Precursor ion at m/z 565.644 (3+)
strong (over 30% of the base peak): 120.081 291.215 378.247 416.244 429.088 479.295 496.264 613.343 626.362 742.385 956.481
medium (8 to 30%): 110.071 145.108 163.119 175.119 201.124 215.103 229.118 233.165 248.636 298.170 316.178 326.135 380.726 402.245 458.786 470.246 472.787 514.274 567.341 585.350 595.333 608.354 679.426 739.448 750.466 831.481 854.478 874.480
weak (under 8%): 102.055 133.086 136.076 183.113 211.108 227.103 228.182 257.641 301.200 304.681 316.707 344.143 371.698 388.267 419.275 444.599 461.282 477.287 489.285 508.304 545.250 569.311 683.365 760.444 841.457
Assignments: y1 +K[+144.1021] (291.215), y2 +S (378.247), y3 +T (479.295), y4 +F (626.362), y5 +L (739.448), y6 +D (854.478), b4 (514.274), b5 +V (613.343), b6 +E (742.385), b7 +V (841.457), b8 +D (956.481), y3-H2O (461.282), y4-H2O (608.354), y4-H2O^2 (304.681), b4-H2O (496.264), b5-H2O (595.333), a5 (585.350), internal TV-H2O (183.113), internal TV (201.124), internal VE-H2O (211.108), internal VD (215.103), internal VE (229.118), internal EVD-H2O (326.135), internal EVD (344.143), E immonium (102.055), F immonium (120.081), tag ion (145.108)
Shortlist:
1) [+144.1021]-GNPTVEVDLFTSK[+144.1021]: almost certain, 99%
Share of listed intensity explained: 66%
Bonds covered: 9 of 12
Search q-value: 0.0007
Source protein: Alpha-enolase (ENO1, P06733)
Observed mass: 1693.910 Da
Order not shown by the fragments: G1-T4

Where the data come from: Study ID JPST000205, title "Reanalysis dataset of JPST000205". Organism(s): Homo sapiens. Experimental condition: strain: HCT116; material: cells; health: colorectal cancer; itraq mix: metastatic clone (116, 117) vs non-metastatic parent clone (114, 115). Protease used: trypsin. Instrument for these spectra: LTQ Orbitrap Velos.